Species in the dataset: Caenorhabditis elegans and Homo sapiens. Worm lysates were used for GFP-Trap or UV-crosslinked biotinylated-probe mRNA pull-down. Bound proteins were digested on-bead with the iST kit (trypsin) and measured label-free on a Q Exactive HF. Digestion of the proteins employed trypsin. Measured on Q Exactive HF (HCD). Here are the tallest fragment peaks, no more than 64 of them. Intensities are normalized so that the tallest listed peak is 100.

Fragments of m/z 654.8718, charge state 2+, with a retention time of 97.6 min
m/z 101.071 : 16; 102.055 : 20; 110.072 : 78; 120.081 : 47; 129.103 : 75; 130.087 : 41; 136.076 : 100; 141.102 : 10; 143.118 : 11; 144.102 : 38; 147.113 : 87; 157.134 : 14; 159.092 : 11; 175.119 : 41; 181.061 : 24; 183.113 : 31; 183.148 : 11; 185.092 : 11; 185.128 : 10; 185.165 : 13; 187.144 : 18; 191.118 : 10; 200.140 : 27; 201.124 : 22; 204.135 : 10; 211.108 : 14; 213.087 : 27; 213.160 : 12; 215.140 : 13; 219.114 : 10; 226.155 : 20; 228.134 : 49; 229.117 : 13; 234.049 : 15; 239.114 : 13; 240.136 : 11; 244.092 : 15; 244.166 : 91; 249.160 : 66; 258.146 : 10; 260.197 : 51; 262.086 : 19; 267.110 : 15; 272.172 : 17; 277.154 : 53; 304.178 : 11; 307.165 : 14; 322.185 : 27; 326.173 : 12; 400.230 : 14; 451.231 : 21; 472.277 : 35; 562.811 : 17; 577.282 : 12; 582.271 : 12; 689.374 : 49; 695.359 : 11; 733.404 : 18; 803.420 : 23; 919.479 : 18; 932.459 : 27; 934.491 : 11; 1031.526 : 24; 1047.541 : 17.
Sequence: ALHEMIGVTLPK - near certain
PTMs: none | Molecular formula: C59H101N15O16S | Calculated monoisotopic mass: 1307.7271 Da | Error: +1.5 ppm | Bonds covered: 7 of 11 | From protein: Sodium- and chloride-dependent betaine transporter (snf-3, G5EBN9) | Residues: 480-491 | Observed mass: 1307.729 Da | Residues the ladder does not order: A1-L2, G7-L10
Interpreted peaks: 244.166 -> y2; 147.113 -> y1; 110.072 -> Imm-H; 129.103 -> y1-H2O; 130.087 -> y1-NH3; 322.185 -> b3; 451.231 -> b4; 226.155 -> y2-H2O; 102.055 -> Imm-E; 562.811 -> y10^2; 157.134 -> a2; 582.271 -> b5; 304.178 -> b3-H2O; 695.359 -> b6; 240.136 -> GVT-H2O internal; 185.128 -> b2; 258.146 -> GVT internal